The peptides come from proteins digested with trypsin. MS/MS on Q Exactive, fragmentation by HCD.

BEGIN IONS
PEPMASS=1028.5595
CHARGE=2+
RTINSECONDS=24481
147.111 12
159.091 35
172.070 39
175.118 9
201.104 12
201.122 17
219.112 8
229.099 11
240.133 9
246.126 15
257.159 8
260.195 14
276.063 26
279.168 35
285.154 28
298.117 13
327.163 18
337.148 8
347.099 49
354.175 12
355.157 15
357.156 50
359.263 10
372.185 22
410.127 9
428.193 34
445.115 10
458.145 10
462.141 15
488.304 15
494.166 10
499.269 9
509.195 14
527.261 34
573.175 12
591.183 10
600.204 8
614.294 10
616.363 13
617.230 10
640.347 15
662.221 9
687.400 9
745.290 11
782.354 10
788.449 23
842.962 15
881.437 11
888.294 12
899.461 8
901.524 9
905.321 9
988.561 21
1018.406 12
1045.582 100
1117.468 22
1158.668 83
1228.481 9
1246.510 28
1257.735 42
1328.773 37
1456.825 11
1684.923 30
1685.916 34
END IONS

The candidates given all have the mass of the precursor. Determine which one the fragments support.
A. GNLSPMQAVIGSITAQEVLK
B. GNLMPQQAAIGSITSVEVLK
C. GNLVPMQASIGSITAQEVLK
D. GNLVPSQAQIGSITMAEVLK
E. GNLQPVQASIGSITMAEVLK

Option A, GNLSPMQAVIGSITAQEVLK.

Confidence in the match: 0.99
Fragment matches: 147.11 -> y1, 260.20 -> y2, 359.26 -> y3, 488.30 -> y4, 616.36 -> y5, 687.40 -> y6, 788.45 -> y7, 901.52 -> y8, 988.56 -> y9, 1045.58 -> y10, 1158.67 -> y11, 1257.74 -> y12, 1328.77 -> y13, 1456.83 -> y14, 1684.92 -> y16, 842.96 -> y16 2+, 172.07 -> b2, 285.15 -> b3, 372.19 -> b4, 354.18 -> b4-H2O, 355.16 -> b4-NH3, 257.16 -> a3, 201.10 -> int. PM-CO, 201.12 -> int. LS, 229.10 -> int. PM, 357.16 -> int. PMQ, 428.19 -> int. PMQA, 527.26 -> int. PMQAV, 640.35 -> int. PMQAVI, 1685.92 -> y16 M+1
Probable second peptide in the scan: QGGDC(cam)VQC(cam)LVEWC(cam)DAFL/2 at m/z 1028.93, with 279.17 -> y2, 617.23 -> b6, 745.29 -> b7, 905.32 -> b8, 1018.41 -> b9, 1117.47 -> b10, 1246.51 -> b11